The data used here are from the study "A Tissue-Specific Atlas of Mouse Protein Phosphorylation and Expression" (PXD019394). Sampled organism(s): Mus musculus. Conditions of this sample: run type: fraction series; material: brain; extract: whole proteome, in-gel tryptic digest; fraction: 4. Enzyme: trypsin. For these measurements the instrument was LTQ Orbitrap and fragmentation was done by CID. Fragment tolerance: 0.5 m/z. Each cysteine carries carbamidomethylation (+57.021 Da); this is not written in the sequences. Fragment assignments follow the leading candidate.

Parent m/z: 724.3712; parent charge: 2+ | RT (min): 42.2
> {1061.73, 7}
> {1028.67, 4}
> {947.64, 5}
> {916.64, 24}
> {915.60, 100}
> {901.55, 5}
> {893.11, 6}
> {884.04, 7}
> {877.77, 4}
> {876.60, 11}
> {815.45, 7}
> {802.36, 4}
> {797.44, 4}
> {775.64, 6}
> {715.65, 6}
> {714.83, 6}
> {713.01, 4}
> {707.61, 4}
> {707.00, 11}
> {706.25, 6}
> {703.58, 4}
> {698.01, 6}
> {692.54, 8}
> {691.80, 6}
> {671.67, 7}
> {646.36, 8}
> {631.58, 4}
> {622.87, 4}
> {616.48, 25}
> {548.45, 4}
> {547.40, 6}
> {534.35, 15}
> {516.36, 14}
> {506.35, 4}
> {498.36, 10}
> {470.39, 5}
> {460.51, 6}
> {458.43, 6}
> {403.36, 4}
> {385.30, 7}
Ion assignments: y4 = 460.51 | y5 +S = 547.40 | y6 +V = 646.36 | y7 +E = 775.64 | y8 +T = 876.60 | y9 +A = 947.64 | y10 +N = 1061.73 | y12++ +AE = 631.58 | b8 = 802.36 | b9 +V = 901.55 | y8 isotope = 877.77
Interpretation: GEAENATEVSTVLK (0.99)
Mods: none
Calculated mass: 1446.7202 Da
Mass error: +5.3 ppm
Matched intensity: 17%
Cleavages seen: 8 of 13
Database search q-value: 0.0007
Species: Mus musculus
Order not fixed by the main ion series: G1-E2, A3-E4, T11-K14